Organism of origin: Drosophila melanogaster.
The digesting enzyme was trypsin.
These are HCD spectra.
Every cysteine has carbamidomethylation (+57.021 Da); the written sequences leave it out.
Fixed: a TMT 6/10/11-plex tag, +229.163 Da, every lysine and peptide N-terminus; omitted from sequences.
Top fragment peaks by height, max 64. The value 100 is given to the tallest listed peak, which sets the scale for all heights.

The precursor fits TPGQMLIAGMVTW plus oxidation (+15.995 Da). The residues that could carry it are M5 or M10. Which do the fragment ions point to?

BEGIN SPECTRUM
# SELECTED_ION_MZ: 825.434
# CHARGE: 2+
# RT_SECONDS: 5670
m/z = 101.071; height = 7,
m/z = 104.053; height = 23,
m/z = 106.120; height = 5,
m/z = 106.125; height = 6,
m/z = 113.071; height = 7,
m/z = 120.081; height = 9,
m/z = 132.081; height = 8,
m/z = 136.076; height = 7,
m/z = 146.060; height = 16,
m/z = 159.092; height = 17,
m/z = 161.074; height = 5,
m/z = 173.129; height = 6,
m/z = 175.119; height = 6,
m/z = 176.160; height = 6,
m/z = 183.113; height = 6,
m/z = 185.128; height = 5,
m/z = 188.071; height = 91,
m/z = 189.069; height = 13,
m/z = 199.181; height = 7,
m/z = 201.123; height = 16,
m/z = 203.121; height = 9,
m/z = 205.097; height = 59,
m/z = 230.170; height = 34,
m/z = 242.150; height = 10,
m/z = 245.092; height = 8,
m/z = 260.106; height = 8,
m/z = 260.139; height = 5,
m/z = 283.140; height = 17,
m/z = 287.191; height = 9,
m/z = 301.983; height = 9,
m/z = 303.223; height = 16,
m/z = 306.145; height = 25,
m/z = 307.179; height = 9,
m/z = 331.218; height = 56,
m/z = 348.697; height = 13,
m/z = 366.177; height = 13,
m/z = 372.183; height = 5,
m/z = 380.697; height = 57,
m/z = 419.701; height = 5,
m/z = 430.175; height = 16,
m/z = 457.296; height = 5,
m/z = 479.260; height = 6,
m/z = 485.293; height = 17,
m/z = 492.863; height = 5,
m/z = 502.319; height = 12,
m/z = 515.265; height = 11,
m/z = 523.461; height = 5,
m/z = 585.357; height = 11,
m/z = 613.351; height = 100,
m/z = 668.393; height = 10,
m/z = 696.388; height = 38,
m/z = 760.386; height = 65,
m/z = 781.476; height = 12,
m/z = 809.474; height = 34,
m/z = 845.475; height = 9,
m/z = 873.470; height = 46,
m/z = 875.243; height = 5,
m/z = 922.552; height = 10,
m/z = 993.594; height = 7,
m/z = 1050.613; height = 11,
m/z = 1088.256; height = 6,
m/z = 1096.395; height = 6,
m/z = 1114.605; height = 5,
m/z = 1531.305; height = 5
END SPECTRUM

The ions b5 at 760.386, b6 at 873.470 and b9 at 1114.605 fit M5 and not M10. M5 is the modified position, so the peptide reads TPGQM(ox)LIAGMVTW.

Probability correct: 99%
Interpreted peaks:
immonium Q: 101.07
immonium M: 104.05
immonium W: 159.09
y1: 205.10
tag ion: 230.17
internal-IAG: 242.15
internal-AGM: 260.11
internal-PGQ: 283.14
a1: 303.22
y2: 306.15
b1: 331.22
internal-PGQM(ox): 430.18
a3: 457.30
b3: 485.29
a4: 585.36
b4: 613.35
b5-CH4SO: 696.39
b5: 760.39
b6-CH4SO: 809.47
a6: 845.48
b6: 873.47
b7-CH4SO: 922.55
b8-CH4SO: 993.59
b9-CH4SO: 1050.61
b9: 1114.61